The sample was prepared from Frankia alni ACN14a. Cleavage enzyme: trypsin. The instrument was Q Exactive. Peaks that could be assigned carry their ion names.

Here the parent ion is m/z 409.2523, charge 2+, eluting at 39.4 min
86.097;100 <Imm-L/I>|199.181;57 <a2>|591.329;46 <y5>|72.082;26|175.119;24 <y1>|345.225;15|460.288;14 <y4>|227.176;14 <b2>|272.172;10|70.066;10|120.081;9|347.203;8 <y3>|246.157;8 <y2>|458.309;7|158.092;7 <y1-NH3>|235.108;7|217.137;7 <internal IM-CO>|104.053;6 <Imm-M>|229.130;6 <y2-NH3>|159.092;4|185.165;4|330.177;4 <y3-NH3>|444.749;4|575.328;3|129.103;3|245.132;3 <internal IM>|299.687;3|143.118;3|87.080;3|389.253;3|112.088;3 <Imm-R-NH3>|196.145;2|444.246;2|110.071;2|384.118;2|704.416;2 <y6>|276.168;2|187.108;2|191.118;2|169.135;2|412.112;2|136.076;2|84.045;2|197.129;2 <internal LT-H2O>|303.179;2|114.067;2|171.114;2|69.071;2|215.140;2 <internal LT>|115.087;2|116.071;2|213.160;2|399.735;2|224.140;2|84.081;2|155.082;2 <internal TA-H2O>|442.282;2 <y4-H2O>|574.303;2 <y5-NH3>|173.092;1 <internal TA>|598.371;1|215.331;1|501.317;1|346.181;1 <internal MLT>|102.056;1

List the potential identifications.
IIMLTAR
Estimated confidence: confident